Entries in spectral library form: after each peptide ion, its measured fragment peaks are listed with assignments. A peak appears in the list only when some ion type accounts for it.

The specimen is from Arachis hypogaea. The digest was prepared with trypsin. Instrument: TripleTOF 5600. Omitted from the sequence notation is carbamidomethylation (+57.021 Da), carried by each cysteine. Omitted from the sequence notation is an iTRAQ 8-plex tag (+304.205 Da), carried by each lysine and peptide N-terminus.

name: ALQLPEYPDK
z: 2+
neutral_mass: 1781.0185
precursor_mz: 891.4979
masses: [305.213, 376.246, 451.318, 489.333, 589.398, 617.392, 663.417, 702.474, 730.470, 826.445, 882.500, 1052.583, 1119.614, 1331.694, 1332.714]
heights: [38, 79, 100, 52, 17, 84, 26, 24, 64, 30, 16, 32, 30, 24, 20]
ion: ["intact tag", "b1+", "y1+", "b2+", "a3+", "b3+", "y3+", "a4+", "b4+", "y4+", "parent-H2O++", "y6+", "b7+", "b9+", "b9+ isotope"]
Confidence: 0.85

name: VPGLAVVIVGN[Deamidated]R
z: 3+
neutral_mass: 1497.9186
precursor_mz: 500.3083
masses: [158.091, 175.117, 272.141, 290.150, 339.207, 347.176, 376.284, 404.279, 429.214, 446.249, 491.284, 558.370, 559.310, 658.411, 671.427, 714.485, 742.476, 757.465, 841.528]
heights: [14, 24, 14, 19, 13, 10, 11, 100, 18, 10, 12, 21, 29, 10, 17, 5, 26, 11, 7]
ion: ["y1-NH3+", "y1+", "y2-H2O+", "y2+", "internal PGLA", "y3+", "a1+", "b1+", "y4-NH3+", "y4+", "y10-NH3++", "b3+", "y5+", "y6+", "b4+", "a5+", "b5+", "y7+", "b6+"]
Confidence: 0.95

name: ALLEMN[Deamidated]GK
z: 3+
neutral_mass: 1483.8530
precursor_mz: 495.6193
masses: [305.213, 376.244, 442.228, 451.320, 489.336, 508.340, 602.421, 623.360, 731.459, 754.396]
heights: [100, 68, 30, 97, 82, 34, 25, 41, 33, 20]
ion: ["intact tag", "b1+", "y5++", "y1+", "b2+", "y2+", "b3+", "y3+", "b4+", "y4+"]
Confidence: 0.98

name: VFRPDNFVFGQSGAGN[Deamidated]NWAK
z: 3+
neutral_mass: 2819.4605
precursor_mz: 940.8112
masses: [159.093, 327.129, 404.282, 451.315, 522.352, 640.355, 708.436, 822.463, 919.521, 920.492, 994.514, 1000.010, 1033.575, 1122.595, 1152.644, 1180.635, 1251.724, 1279.729, 1280.715, 1394.717, 1426.775, 1483.787, 1583.872, 1611.881, 1698.894, 2820.440]
heights: [32, 18, 50, 100, 72, 40, 24, 36, 74, 17, 29, 22, 43, 34, 18, 97, 45, 17, 22, 18, 29, 38, 29, 32, 22, 55]
ion: ["imm W", "internal PDN", "b1+", "y1+", "y2+", "b8++", "y3+", "y4+", "b5+", "y5-NH3+", "y6+", "b16++", "b6+", "y8+", "a7+", "b7+", "a8+", "b8+", "b8+ isotope", "y11+", "b9+", "b10+", "a11+", "b11+", "b12+", "parent+"]
Confidence: 0.98